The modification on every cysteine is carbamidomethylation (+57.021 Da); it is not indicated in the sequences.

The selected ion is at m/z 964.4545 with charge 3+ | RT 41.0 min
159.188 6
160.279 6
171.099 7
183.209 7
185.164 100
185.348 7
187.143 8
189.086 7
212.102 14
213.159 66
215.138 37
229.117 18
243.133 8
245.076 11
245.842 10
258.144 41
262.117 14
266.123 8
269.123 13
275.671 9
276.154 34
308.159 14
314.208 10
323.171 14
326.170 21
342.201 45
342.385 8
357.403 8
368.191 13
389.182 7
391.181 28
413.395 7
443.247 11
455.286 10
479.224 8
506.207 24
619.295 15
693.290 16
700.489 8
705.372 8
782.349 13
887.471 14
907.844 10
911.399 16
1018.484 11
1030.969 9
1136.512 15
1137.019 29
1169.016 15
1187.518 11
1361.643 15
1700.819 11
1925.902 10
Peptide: IVELTPNGVIDRYM[Oxidation]TFDEYLDDEK
Match confidence: 0.90
Modifications: oxidation on M14
Theoretical neutral mass: 2890.3583 Da
Mass error: -5.7 ppm
Neutral mass: 2890.342 Da
Order not shown by the fragments: I1-V2, T5-D17, E23-K24
Fragment ions: 276.154 y2; 391.181 y3; 506.207 y4; 619.295 y5; 782.349 y6; 911.399 y7; 213.159 b2; 342.201 b3; 455.286 b4; 258.144 y2-H2O; 185.164 a2; 314.208 a3; 187.143 int LT-CO; 212.102 int PN; 215.138 int LT; 229.117 int VE; 243.133 int EL; 245.076 int DE; 269.123 int PNG; 368.191 int PNGV; 443.247 int VELT

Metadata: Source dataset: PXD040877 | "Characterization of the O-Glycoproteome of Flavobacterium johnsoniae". Derived from Flavobacterium johnsoniae UW101. The sample: strain: UW101; material: soluble fraction; extract: SDS-PAGE gel bands, trypsin digest. The proteins had been digested by trypsin. The instrument used was Orbitrap Fusion Lumos.